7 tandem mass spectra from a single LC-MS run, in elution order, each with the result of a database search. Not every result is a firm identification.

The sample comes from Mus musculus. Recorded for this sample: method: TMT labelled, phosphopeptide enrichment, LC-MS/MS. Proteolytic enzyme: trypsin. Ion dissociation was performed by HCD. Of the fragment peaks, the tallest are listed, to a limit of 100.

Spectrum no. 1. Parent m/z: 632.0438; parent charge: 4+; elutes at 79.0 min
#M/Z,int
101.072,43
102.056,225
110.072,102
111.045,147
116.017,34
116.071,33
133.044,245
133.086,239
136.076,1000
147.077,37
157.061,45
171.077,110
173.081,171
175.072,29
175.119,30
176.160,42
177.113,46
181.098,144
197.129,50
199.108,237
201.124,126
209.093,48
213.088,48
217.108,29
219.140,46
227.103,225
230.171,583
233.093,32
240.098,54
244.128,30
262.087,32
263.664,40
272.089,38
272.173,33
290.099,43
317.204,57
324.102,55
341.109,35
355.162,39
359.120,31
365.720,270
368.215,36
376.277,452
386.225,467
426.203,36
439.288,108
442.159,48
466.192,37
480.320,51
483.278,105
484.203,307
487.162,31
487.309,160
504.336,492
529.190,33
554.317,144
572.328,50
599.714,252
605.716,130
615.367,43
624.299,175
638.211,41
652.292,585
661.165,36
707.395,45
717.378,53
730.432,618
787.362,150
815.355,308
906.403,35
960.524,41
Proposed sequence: [+229.1629]-SS[+79.9663]PAYC[+57.0215]TSSSDITEPEQK[+229.1629]
Match confidence: 0.98
Molecular formula: C97[13C]8H168N23[15N]2O42PS; Monoisotopic mass: 2524.1446 Da; Backbone bonds with an ion: 8 of 17; From protein: Ras/Rap GTPase-activating protein SynGAP (Syngap1, F6SEU4)
Interpreted peaks: {"immonium Y": 136.076, "y4": 730.432, "b4": 652.292, "whole tag": 230.171, "y2": 504.336, "b2-H3PO4": 386.225, "y1": 376.277, "b5": 815.355, "b2": 484.203, "y4²⁺": 365.720, "immonium C(cam)": 133.044, "EP-CO internal": 199.108, "EP internal": 227.103, "immonium E": 102.056, "a4": 624.299, "y2-NH3": 487.309, "a5": 787.362, "b4-H3PO4": 554.317, "b3-H3PO4": 483.278, "b1": 317.204, "YC[+57.0215] internal": 324.102, "b5-H3PO4": 717.378, "EP-H2O internal": 209.093, "SS-H2O internal": 157.061, "immonium Q": 101.072, "SSD internal": 290.099, "y3-H2O": 615.367, "y6": 960.524, "PEQ internal": 355.162, "SSD-H2O internal": 272.089, "b2-H2O": 466.192, "SS-CO internal": 147.077, "C[+57.0215]T internal": 262.087, "SS internal": 175.072}

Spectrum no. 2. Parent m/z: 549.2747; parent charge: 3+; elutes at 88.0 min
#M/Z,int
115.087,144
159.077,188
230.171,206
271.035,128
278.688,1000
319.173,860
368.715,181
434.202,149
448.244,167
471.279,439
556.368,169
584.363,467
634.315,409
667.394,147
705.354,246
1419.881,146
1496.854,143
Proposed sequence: [+229.1629]-TAS[+79.9663]LTSAASIDGSR
Match confidence: 0.65
Alternatives: [+229.1629]-T[+79.9663]ASLTSAASIDGSR, 0.20
These differ only in where the modification sits.
From protein: Protein NDRG2 (Ndrg2, Q9QYG0)
Interpreted peaks (best match): {"y3": 319.173, "b4-H3PO4": 584.363, "b3-H3PO4": 471.279, "y6": 634.315, "y7": 705.354, "whole tag": 230.171, "SA internal": 159.077, "y4": 434.202}

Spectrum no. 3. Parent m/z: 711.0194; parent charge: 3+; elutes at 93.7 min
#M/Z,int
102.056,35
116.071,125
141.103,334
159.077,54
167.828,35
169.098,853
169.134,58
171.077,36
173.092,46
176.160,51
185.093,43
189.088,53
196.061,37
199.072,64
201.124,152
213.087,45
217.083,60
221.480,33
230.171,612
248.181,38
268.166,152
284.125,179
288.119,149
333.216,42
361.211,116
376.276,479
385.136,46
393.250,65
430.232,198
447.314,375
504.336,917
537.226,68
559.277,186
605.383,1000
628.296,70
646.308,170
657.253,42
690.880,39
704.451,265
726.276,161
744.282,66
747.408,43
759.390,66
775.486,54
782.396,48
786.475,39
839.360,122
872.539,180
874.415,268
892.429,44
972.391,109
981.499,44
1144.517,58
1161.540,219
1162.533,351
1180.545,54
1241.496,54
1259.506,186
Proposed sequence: [+229.1629]-MS[+79.9663]ESLDTADPAVTGAK[+229.1629]
Match confidence: 0.99
Molecular formula: C81[13C]8H150N19[15N]2O34PS; Monoisotopic mass: 2130.0321 Da; Backbone bonds with an ion: 11 of 15; From protein: Ras-related protein Rab-3A (Rab3a, P63011)
Interpreted peaks: {"y4": 605.383, "y3": 504.336, "PA internal": 169.098, "whole tag": 230.171, "y1": 376.276, "y2": 447.314, "PA-CO internal": 141.103, "b6-H3PO4": 874.415, "y5": 704.451, "b9-H3PO4": 1161.540, "b2-H3PO4": 430.232, "b9": 1259.506, "b3-H3PO4": 559.277, "y7": 872.539, "ADP internal": 284.125, "b4-H3PO4": 646.308, "b4-H2O": 726.276, "PAV internal": 268.166, "SL internal": 201.124, "DTA internal": 288.119, "b5-H2O": 839.360, "b1": 361.211, "b6": 972.391, "b4": 744.282, "b5-H3PO4": 759.390, "ES-H2O internal": 199.072, "ES internal": 217.083, "b9-H2O": 1241.496, "y6": 775.486, "TG internal": 159.077, "ES-CO internal": 189.088, "TA internal": 173.092, "DP internal": 213.087, "DP-CO internal": 185.093, "b3": 657.253, "a1": 333.216, "immonium E": 102.056}

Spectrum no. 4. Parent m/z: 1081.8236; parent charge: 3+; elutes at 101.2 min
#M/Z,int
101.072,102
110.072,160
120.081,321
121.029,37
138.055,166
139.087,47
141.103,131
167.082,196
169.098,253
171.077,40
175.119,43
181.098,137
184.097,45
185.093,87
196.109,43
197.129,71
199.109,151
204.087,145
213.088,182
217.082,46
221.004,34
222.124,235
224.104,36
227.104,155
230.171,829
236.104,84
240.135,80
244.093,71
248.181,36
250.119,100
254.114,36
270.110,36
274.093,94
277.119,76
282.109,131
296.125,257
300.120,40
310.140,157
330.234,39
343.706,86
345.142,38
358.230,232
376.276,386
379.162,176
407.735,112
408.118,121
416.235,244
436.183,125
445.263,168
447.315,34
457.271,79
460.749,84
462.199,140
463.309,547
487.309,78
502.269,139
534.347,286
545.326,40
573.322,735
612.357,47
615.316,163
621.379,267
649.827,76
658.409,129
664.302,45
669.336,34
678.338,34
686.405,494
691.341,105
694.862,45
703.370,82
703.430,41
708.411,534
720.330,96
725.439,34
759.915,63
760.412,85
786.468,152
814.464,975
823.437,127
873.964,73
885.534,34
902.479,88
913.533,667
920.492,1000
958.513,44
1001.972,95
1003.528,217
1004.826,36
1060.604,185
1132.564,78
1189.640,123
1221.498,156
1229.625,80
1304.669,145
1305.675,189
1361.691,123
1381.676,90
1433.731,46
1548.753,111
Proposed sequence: [+229.1629]-QSQIQVFEDGADTTS[+79.9663]PET[+79.9663]PDSSASK[+229.1629]
Match confidence: 0.70
Alternatives: [+229.1629]-QSQIQVFEDGADT[+79.9663]TSPET[+79.9663]PDSSASK[+229.1629], 0.15; [+229.1629]-QSQIQVFEDGADTT[+79.9663]SPET[+79.9663]PDSSASK[+229.1629], 0.15
These differ only in where the modification sits.
From protein: Dynactin subunit 1 (Dctn1, O08788)
Interpreted peaks (best match): {"y7": 920.492, "b5": 814.464, "whole tag": 230.171, "b3": 573.322, "b6": 913.533, "y2": 463.309, "y5": 708.411, "b4": 686.405, "y1": 376.276, "immonium F": 120.081, "y3": 534.347, "y4": 621.379, "b1": 358.230, "y8-H3PO4": 1003.528, "b9 13C": 1305.675, "b7": 1060.604, "PD internal": 213.088, "b2": 445.263, "y10-H3PO4²⁺": 615.316, "PE internal": 227.104, "a5": 786.468, "PE-CO internal": 199.109, "b9": 1304.669, "y8-H3PO4²⁺": 502.269, "PDS-H2O internal": 282.109, "a4": 658.409, "y6": 823.437, "b10": 1361.691, "b8": 1189.640, "PET[+79.9663] internal": 408.118, "immonium Q": 101.072, "y7-H2O": 902.479, "PD-CO internal": 185.093, "y7²⁺": 460.749, "y10-H3PO4": 1229.625, "y9-H3PO4": 1132.564, "FE internal": 277.119, "DGA internal": 244.093, "DT internal": 217.082, "y10²⁺": 664.302, "a3": 545.326, "PDS internal": 300.120, "a1": 330.234, "GADT internal": 345.142, "a6": 885.534}

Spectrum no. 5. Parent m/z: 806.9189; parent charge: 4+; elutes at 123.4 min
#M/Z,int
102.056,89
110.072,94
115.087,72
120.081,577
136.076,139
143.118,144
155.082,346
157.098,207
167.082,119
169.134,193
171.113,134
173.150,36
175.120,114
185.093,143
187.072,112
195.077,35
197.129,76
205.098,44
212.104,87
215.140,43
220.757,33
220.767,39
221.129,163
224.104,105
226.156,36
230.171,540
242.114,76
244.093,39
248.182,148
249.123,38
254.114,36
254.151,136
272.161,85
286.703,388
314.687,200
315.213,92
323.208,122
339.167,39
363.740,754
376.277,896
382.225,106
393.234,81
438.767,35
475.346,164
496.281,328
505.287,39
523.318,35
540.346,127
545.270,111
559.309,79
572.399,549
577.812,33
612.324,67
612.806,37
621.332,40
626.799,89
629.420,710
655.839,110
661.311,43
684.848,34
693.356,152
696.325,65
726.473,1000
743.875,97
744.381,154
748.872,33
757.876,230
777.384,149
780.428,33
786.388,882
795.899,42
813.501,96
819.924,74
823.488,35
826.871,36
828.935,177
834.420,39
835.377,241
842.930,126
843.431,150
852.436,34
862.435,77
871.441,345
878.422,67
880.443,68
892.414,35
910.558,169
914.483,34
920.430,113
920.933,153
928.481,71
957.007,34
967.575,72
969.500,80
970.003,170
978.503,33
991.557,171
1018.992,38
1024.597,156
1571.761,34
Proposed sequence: [+229.1629]-GPRPGS[+79.9663]LDYSSGEGLGLTFGGPSPGPVK[+229.1629]
Match confidence: 0.99
Molecular formula: C135[13C]8H225N34[15N]2O46P; Monoisotopic mass: 3223.6320 Da; Backbone bonds with an ion: 14 of 27; From protein: SH3 and multiple ankyrin repeat domains protein 3 (Shank3, Q4ACU6)
Interpreted peaks: {"y5": 726.473, "y1": 376.277, "b14-H3PO4²⁺": 786.388, "y5²⁺": 363.740, "y4": 629.420, "immonium F": 120.081, "y3": 572.399, "whole tag": 230.171, "y3²⁺": 286.703, "PG internal": 155.082, "b16-H3PO4²⁺": 871.441, "b8-H3PO4²⁺": 496.281, "b14²⁺": 835.377, "b13-H3PO4²⁺": 757.876, "PS-CO internal": 157.098, "PV-CO internal": 169.134, "b8-H3PO4": 991.557, "y7": 910.558, "y2": 475.346, "TF-CO internal": 221.129, "y9": 1024.597, "b16²⁺ 13C": 920.933, "b12-H3PO4²⁺": 693.356, "b15-H3PO4²⁺ 13C": 843.431, "GL-CO internal": 143.118, "PS internal": 185.093, "immonium Y": 136.076, "GPV internal": 254.151, "GL internal": 171.113, "b3": 540.346, "b15-H3PO4²⁺": 842.930, "PS-H2O internal": 167.082, "b16²⁺": 920.430, "GE internal": 187.072, "b8²⁺": 545.270, "b6-H3PO4²⁺": 382.225, "GPS-H2O internal": 224.104, "y6": 813.501, "y4²⁺": 315.213, "immonium E": 102.056, "b9²⁺": 626.799, "GGP internal": 212.104, "GLT internal": 272.161, "PV internal": 197.129, "GPS internal": 242.114, "y8": 967.575, "FG internal": 205.098, "LT internal": 215.140, "b10-H2O²⁺": 661.311, "b10-H3PO4²⁺": 621.332, "GEG internal": 244.093, "GPSP internal": 339.167, "b18-NH3²⁺": 1018.992, "TF internal": 249.123, "b14-NH3²⁺": 826.871, "b3-NH3": 523.318, "b7-H3PO4²⁺": 438.767, "b14-H3PO4": 1571.761, "b9-H3PO4²⁺": 577.812, "b18-H3PO4²⁺": 978.503}

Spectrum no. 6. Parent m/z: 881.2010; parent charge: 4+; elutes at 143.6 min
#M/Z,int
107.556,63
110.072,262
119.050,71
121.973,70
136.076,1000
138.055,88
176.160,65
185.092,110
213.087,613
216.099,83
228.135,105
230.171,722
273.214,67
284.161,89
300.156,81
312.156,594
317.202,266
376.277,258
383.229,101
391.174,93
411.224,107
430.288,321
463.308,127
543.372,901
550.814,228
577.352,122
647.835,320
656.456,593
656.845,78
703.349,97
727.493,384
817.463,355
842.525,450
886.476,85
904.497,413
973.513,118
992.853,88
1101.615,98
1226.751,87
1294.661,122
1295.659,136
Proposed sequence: [+229.1629]-SLLLADSNGYTNLPDVVQPSHS[+79.9663]PTENSK[+229.1629]
Match confidence: 0.80
Alternatives: [+229.1629]-SLLLADSNGYTNLPDVVQPS[+79.9663]HSPTENSK[+229.1629], 0.10
These differ only in where the modification sits.
From protein: Misshapen-like kinase 1 (Mink1, Q9JM52)
Interpreted peaks (best match): {"immonium Y": 136.076, "b3": 543.372, "whole tag": 230.171, "PD internal": 213.087, "PDV internal": 312.156, "b4": 656.456, "b6": 842.525, "y6": 904.497, "b5": 727.493, "b2": 430.288, "y10-H3PO4²⁺": 647.835, "b1": 317.202, "immonium H": 110.072, "y1": 376.277, "y10-H3PO4 13C": 1295.659, "y2": 463.308, "y10-H3PO4": 1294.661, "y3": 577.352, "y7-H3PO4": 973.513, "PS internal": 185.092, "PDVV internal": 411.224, "NL internal": 228.135, "TN internal": 216.099, "LAD internal": 300.156}

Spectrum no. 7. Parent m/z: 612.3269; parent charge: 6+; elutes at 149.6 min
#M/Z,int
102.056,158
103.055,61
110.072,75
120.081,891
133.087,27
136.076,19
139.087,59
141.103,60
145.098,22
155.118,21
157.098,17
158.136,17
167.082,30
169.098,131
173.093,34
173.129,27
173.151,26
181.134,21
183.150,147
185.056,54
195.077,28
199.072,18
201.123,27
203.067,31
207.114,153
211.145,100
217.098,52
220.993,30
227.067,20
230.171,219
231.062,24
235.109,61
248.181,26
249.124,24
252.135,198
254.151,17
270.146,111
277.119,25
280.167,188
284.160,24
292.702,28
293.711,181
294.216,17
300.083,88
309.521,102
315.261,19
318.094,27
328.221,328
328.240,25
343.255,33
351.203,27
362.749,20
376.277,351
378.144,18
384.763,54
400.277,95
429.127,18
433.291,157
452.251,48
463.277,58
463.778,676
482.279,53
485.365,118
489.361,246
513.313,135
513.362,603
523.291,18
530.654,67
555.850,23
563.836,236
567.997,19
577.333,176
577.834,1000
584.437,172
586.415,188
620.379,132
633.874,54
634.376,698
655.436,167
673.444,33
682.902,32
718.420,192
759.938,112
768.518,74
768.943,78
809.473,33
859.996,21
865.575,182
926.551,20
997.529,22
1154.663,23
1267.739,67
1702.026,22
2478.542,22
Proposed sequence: [+229.1629]-HK[+229.1629]SDVEIPATVTAFSFEDDSAPLS[+79.9663]PLK[+229.1629]
Match confidence: 0.99
Molecular formula: C154[13C]12H262N34[15N]3O53P; Monoisotopic mass: 3667.8995 Da; Backbone bonds with an ion: 12 of 26; From protein: Gamma-adducin (Add3, Q9QYB5)
Interpreted peaks: {"b6²⁺": 577.834, "immonium F": 120.081, "b7²⁺": 634.376, "b4²⁺": 463.778, "y1": 376.277, "y4-H3PO4²⁺": 328.221, "y2": 489.361, "whole tag": 230.171, "PAT-H2O internal": 252.135, "b9²⁺": 718.420, "y3": 586.415, "y6-H3PO4": 865.575, "y3²⁺": 293.711, "y4-H3PO4": 655.436, "immonium E": 102.056, "y6-H3PO4²⁺": 433.291, "FS-CO internal": 207.114, "IP-CO internal": 183.150, "b5²⁺": 513.313, "PA internal": 169.098, "b10-H2O²⁺": 759.938, "PAT internal": 270.146, "b4³⁺": 309.521, "IP internal": 211.145, "DDS-H2O internal": 300.083, "b10²⁺": 768.943, "immonium H": 110.072, "y5-H3PO4": 768.518, "b7": 1267.739, "FS internal": 235.109, "PA-CO internal": 141.103, "SD-H2O internal": 185.056, "y5-H3PO4²⁺": 384.763, "y6²⁺": 482.279, "FS-H2O internal": 217.098, "AT internal": 173.093, "b11-H2O²⁺": 809.473, "b8²⁺": 682.902, "SD internal": 203.067, "DDS internal": 318.094, "TV internal": 201.123, "TV-CO internal": 173.129, "FE internal": 277.119, "FE-CO internal": 249.124, "DD internal": 231.062, "b6": 1154.663, "AT-CO internal": 145.098, "b12-H2O²⁺": 859.996, "b2²⁺": 362.749, "b4": 926.551, "PLS[+79.9663] internal": 378.144}